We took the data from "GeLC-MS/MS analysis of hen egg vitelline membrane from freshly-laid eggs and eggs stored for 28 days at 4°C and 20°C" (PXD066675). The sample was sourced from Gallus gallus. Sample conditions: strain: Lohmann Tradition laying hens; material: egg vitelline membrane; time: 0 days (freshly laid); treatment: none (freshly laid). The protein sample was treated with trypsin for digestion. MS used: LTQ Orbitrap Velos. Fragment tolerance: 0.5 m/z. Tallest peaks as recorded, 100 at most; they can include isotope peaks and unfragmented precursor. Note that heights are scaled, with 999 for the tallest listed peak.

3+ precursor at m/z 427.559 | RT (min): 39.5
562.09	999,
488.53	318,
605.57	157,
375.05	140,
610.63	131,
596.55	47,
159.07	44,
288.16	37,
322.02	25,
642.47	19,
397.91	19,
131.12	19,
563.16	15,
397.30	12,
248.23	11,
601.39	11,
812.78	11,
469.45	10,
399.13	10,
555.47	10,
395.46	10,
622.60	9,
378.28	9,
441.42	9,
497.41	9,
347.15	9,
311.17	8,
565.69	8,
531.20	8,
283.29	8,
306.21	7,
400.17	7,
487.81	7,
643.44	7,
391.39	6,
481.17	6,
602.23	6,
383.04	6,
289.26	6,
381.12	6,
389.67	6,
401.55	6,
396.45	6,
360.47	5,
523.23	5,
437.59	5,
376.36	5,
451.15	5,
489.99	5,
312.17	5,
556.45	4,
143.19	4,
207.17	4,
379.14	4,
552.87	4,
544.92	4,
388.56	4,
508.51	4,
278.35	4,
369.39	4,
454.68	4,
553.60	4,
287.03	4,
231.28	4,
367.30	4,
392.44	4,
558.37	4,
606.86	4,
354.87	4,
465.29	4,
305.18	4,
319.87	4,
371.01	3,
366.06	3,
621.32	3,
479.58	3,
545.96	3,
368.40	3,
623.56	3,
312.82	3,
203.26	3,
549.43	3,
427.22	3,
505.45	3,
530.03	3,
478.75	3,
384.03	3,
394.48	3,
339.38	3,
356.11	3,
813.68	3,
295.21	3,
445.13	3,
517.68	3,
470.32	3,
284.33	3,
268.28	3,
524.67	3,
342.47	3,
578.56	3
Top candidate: ASFYGLSHAVTK (99%)
Mods: none | Monoisotopic mass: 1279.6561 Da | Matched intensity: 73% | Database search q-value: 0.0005 | Source protein: Apolipoprotein B (APOB, A0A8V0XV56) | Order not shown by the fragments: Y4-L6, S7-K12
Explained peaks: 159.07 -> b2; 288.16 -> b3-H2O; 322.02 -> y6 2+; 375.05 -> y10 3+; 488.53 -> y9 2+; 562.09 -> y10 2+; 596.55 -> y11-H2O 2+; 605.57 -> y11 2+